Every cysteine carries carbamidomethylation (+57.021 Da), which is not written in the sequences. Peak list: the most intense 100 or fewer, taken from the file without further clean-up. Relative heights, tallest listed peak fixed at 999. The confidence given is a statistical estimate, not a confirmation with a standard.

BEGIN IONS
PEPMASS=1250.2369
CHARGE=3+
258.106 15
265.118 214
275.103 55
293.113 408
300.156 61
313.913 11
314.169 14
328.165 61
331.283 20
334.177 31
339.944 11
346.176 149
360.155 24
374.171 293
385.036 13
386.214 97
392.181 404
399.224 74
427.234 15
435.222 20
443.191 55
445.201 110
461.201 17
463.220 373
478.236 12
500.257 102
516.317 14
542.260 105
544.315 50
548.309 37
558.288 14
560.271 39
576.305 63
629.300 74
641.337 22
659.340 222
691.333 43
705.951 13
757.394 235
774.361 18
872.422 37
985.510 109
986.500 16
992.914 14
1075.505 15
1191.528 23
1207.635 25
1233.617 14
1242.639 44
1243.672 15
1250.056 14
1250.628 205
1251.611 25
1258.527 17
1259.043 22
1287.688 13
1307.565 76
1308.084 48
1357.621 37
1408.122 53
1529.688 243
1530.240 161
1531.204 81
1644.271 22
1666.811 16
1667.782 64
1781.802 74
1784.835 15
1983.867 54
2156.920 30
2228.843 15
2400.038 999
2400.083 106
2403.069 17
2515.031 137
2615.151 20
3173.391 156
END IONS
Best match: EYVAIDPFTVVDPFGDSDDCTYSAVLDKENPNR
ID confidence: almost certain
Mods: only the fixed ones; Chemical formula: C164H242N40O59S; Monoisotopic mass: 3747.6887 Da; Protein match: Uncharacterized protein (NVIE_002990, A0A060HFY2); Protein positions: 52-84; Measured neutral mass: 3747.689 Da; Order not shown by the fragments: E1-Y2, P7-V10, V11-D12, P13-D16, S17-D18, D19-Y22, S23-V25, P31-R33
Peak identities: 2400.038 y21+, 293.113 b2+, 392.181 b3+, 463.220 b4+, 374.171 b3-H2O+, 1529.688 y27++, 757.394 y6+, 659.340 internal PFTVVD, 265.118 a2+, 3173.391 y28+, 346.176 internal PFT, 985.510 y8+, 500.257 y4+, 386.214 y3+, 1307.565 y23++, 1781.802 y15+, 629.300 y5+, 399.224 internal VAID, 576.305 b5+, 300.156 internal AID, 328.165 internal PFT-H2O, 275.103 b2-H2O+, 1983.867 y17+, 544.315 internal PFTVV, 1242.639 y11+, 691.333 b6+, 872.422 y7+, 548.309 a5+, 334.177 internal YVA, 360.155 internal DPF, 1191.528 y21-H2O++, 435.222 a4+, 461.201 internal DPFT, 558.288 b5-H2O+, 314.169 internal VVD

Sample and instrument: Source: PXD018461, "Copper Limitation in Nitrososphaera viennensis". The sample originates from Nitrososphaera viennensis EN76. Recorded for this sample: strain: EN76; material: cells; treatment: copper limitation (TETA chelator); time: 13 days; extract: TRIzol protein extract. Digest: trypsin. MS instrument: Q Exactive Plus. Multiply charged fragments may be listed at their singly charged m/z, since the data were charge-deconvoluted.